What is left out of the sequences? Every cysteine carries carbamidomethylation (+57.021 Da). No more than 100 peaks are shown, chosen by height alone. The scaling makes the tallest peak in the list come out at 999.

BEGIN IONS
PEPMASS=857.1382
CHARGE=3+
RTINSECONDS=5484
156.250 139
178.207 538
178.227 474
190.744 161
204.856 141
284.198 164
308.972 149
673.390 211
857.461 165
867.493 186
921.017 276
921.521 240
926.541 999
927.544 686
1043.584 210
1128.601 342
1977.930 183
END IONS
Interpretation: LGLAEGTSPFIK(gg)LSDPGVGLGALSR, probable
Explained intensity: 59%; Cleavages seen: 6 of 24; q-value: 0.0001; Protein: Non-receptor tyrosine-protein kinase TYK2 (TYK2, P29597); Organism: Homo sapiens; Observed mass: 2568.393 Da; Order not shown by the fragments: L1-L3, A4-E5, G6-S8, P9-L13, S14-D15, P16-V18, G19-R25
Interpreted peaks: 284.198 b3 | 673.390 y7 | 921.017 y17²⁺ | 921.521 y17²⁺+i | 926.541 y10 | 927.544 y10+i | 1043.584 y20²⁺ | 1128.601 y12

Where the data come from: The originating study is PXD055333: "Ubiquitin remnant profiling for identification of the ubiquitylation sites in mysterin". Organism: Homo sapiens. Experimental condition: strain: HEK293T; material: cells; extract: K-ε-GG ubiquitin remnant peptide enrichment. Protease used: trypsin. Acquisition details: instrument Orbitrap Fusion Lumos, fragmentation HCD.